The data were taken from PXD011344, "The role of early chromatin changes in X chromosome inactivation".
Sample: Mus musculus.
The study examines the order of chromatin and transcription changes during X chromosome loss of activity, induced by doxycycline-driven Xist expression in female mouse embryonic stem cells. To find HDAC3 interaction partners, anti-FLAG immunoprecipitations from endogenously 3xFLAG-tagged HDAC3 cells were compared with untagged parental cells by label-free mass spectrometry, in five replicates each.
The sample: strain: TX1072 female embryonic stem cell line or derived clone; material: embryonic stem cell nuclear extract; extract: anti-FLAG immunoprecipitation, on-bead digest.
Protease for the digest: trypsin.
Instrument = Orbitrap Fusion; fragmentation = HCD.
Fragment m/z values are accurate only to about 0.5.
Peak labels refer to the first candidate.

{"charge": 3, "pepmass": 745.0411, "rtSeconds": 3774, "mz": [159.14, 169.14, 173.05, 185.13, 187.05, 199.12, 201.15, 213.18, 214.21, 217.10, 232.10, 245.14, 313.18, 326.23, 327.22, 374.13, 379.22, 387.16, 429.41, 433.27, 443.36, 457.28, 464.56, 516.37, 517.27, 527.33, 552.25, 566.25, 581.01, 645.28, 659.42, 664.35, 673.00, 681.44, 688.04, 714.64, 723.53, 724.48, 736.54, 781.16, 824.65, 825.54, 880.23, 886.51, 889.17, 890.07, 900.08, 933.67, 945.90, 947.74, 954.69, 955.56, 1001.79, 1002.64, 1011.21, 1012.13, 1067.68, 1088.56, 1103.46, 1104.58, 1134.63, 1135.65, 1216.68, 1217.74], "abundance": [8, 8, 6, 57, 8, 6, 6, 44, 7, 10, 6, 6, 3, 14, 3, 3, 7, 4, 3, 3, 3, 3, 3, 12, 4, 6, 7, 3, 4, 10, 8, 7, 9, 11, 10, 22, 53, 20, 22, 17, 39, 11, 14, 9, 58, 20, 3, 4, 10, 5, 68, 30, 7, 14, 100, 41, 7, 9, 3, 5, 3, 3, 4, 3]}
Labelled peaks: [(185.13, "a2"), (213.18, "b2"), (232.10, "y2"), (326.23, "b3"), (379.22, "y3"), (457.28, "b4"), (516.37, "y4"), (517.27, "y4+i"), (645.28, "y5"), (673.00, "y11^2"), (781.16, "y13^2"), (824.65, "y14^2"), (880.23, "y15-H2O^2 or y15-NH3^2"), (886.51, "y7"), (889.17, "y15^2"), (945.90, "y16-NH3^2 or y16-H2O^2"), (954.69, "y16^2"), (1011.21, "y17^2"), (1067.68, "y18^2"), (1088.56, "y9"), (1216.68, "y10"), (1217.74, "y10+i")]
Proposed sequence: VILMESLCQQSDKLEHFGR
Estimated probability: 0.99
Next best: nothing close
PTMs: none | Chemical formula: C96H157N27O30S2 | Mass error: -0.7 ppm | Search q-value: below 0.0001 | Protein's organism: Mus musculus | Measured neutral mass: 2232.101 Da